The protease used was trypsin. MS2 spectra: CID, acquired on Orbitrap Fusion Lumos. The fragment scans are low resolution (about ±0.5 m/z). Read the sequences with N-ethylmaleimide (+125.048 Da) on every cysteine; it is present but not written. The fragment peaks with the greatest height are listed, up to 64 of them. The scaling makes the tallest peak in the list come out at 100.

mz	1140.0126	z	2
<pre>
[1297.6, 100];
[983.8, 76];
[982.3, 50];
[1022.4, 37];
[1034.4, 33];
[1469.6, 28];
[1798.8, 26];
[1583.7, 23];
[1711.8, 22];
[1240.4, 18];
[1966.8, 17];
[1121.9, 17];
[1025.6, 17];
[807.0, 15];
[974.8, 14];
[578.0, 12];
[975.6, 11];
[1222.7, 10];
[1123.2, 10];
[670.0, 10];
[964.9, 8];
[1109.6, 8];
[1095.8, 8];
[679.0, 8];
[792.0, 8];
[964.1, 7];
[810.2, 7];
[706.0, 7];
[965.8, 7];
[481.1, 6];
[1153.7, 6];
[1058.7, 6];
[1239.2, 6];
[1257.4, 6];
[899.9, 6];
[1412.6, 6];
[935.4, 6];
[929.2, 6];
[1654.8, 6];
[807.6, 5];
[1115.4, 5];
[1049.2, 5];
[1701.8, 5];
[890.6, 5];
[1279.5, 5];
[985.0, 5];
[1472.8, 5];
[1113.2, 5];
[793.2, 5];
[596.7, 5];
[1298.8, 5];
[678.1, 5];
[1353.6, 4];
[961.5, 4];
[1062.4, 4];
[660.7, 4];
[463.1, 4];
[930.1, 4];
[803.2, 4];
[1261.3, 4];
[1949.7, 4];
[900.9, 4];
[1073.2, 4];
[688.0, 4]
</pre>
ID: PNTPASGANGDGSMSQTQSGSTVK
Assignment confidence: 99%
Modified residues: none
Elemental formula: C89H147N29O39S
Precursor error: -1.1 ppm
Bonds covered: 13 of 23
Protein match: Protease 1 (P15636)
Position in protein: 288-311
Organism: Achromobacter lyticus
Specificity: one end was not made by the enzyme
Order taken from the database: P1-N2, P4-A5, G12-S13, S15-Q16, T17-Q18, S19-K24
Ions assigned:
1297.6 → y_13
983.8 → y_21++
982.3 → b_11
1022.4 → y_10
1034.4 → y_22++
1469.6 → y_15
1798.8 → y_19
1583.7 → y_16
1711.8 → y_18
1240.4 → y_12 or b_14-NH3
1966.8 → y_21
1025.6 → y_22-H2O++
974.8 → y_21-H2O++
578.0 → y_6
1222.7 → y_12-H2O
1109.6 → b_13-NH3
810.2 → b_9
481.1 → b_5
1153.7 → y_11
1257.4 → b_14
899.9 → y_19++
1412.6 → y_14
1654.8 → y_17
807.6 → y_8
1701.8 → b_18
1279.5 → y_13-H2O
1472.8 → b_16
1298.8 → y_13 isotope
463.1 → b_5-H2O
1949.7 → y_21-NH3